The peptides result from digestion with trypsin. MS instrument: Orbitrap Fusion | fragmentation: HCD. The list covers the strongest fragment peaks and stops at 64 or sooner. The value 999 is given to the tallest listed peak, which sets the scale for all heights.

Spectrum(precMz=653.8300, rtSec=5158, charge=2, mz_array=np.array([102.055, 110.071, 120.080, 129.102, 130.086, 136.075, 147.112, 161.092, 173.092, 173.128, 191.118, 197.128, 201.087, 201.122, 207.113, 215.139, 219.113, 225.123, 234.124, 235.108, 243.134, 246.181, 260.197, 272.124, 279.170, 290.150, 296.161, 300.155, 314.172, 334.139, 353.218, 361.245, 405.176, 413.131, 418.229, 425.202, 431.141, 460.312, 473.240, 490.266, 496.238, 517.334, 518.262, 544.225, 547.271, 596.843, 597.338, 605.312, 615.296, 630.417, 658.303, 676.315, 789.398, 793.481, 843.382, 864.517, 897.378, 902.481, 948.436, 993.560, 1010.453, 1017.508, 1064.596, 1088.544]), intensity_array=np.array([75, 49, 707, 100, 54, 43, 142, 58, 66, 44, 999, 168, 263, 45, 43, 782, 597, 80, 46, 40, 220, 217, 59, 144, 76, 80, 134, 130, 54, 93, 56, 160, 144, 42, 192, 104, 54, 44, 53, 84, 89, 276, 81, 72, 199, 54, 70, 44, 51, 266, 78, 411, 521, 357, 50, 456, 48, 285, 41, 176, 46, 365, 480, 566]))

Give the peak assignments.
147.112: y1 +K
246.181: y2 +V
418.229: y4 +GD
547.271: y5 +E
676.315: y6 +E
789.398: y7 +L
902.481: y8 +L
1017.508: y9 +D
1088.544: y10 +A
219.113: b2 +AF
290.150: b3 +A
405.176: b4 +D
518.262: b5 +L
129.102: y1-H2O
130.086: y1-NH3
658.303: y6-H2O
191.118: a2
490.266: a5
215.139: internal LE-CO
225.123: internal LE-H2O
243.134: internal LE
272.124: internal GDV
300.155: internal ADL
334.139: internal FAD
431.141: internal EEGD
102.055: imm(E)
120.080: imm(F)

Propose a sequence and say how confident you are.
AFADLLEEGDVK
How sure: 0.99

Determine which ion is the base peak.
mz=191.118; ion=a2; description=the first 2 residues (AF), charge 1+, minus CO

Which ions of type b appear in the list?
b2, b3, b4 and b5.

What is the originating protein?
Homocysteine S-methyltransferase 2 (HMT-2, Q9M1W4), residues 193 to 204 (shared; other genes: 3).